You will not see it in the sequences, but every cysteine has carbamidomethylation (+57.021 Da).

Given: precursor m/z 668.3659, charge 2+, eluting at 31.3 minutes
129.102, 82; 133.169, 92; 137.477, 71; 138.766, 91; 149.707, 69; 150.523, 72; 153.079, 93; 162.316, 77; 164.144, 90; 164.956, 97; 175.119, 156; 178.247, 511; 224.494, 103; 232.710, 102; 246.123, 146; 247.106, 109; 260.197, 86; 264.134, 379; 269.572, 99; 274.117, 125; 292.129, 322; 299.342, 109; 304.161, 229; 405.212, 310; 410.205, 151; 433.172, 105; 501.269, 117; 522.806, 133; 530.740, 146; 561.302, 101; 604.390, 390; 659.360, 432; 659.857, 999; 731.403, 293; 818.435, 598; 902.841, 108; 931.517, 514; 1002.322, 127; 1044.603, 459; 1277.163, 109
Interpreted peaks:
175.119 → y_1
264.134 → a_2
274.117 → b_2-H2O
292.129 → b_2
304.161 → y_2
405.212 → b_3
501.269 → b_4-NH3
522.806 → y_9++
561.302 → y_4
659.360 → precursor-H2O++
659.857 → precursor-NH3++
731.403 → y_6
818.435 → y_7
931.517 → y_8
1044.603 → y_9
Suggested sequence: QYLLSGLKEER (prob. 99%)
PTMs: none | Chemical formula: C59H98N16O19 | Mass error: -1.6 ppm | Explained intensity: 61% | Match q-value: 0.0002 | Observed mass: 1334.717 Da | Order not shown by the fragments: Q1-Y2, G6-L7, K8-E9

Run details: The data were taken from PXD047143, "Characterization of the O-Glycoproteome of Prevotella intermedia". The origin of the sample is Prevotella intermedia ATCC 25611 = DSM 20706. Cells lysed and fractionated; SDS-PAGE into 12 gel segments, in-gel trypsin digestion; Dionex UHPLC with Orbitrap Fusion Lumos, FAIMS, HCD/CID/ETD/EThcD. Sample conditions: strain: ATCC 25611. Protease for the digest: trypsin. The measurements were made on Orbitrap Fusion Lumos.